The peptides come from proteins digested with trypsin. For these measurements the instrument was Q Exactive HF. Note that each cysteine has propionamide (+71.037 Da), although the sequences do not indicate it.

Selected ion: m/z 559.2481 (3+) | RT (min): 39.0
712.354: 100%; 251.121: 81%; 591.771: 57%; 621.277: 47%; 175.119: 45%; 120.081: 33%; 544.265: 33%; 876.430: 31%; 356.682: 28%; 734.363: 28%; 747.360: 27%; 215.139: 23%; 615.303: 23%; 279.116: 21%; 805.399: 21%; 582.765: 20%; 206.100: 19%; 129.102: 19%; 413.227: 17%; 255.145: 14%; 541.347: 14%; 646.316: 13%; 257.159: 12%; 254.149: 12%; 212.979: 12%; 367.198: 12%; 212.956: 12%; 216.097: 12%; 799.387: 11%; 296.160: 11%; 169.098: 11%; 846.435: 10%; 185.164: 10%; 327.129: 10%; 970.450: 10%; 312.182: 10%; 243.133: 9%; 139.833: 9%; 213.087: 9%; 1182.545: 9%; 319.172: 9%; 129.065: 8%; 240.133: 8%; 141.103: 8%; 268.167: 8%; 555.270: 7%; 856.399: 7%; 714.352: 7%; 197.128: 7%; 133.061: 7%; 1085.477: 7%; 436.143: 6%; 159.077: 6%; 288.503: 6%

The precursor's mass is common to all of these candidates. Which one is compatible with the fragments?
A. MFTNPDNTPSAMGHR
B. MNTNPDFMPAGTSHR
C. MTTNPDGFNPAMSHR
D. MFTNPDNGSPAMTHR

The answer is D. b and y ions matched to peaks: 8 for A, 3 for B, 2 for C and 13 for D.

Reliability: confident
Peak annotations: {"175.119": "y1", "312.182": "y2", "413.227": "y3", "544.265": "y4", "615.303": "y5", "712.354": "y6", "356.682": "y6++", "799.387": "y7", "970.450": "y9", "1085.477": "y10", "1182.545": "y11", "591.771": "y11++", "279.116": "b2", "582.765": "y11-H2O++", "251.121": "a2", "141.103": "PA-CO internal", "169.098": "PA internal", "213.087": "PD internal", "216.097": "TN internal", "327.129": "NPD internal", "120.081": "Imm-F"}
Probable co-eluting peptide: ELAALCQSGR [z=2] - b2 243.133, y3 319.172, y5 621.277, y6 734.363, y7 805.399, y8 876.430